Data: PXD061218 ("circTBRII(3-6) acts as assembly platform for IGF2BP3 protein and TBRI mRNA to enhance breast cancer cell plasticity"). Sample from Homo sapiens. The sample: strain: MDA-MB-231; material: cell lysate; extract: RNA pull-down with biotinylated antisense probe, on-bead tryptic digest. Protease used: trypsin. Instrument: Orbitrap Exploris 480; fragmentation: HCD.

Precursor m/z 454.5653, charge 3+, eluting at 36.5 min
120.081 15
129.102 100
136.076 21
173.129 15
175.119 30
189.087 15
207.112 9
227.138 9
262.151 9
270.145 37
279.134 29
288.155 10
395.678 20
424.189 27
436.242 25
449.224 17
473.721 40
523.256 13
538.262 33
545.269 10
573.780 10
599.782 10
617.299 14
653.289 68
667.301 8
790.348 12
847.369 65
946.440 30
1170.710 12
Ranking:
#1 FQNGDIDGVLQR: moderate
#2 KVVQAEMANESR: very weak
Different peptides fit this precursor.
Observed mass: 1360.674 Da
Peak annotations (top candidate): imm(F) (120.081), y(1) (175.119), b(7) (790.348), b(8) (847.369), b(9) (946.440)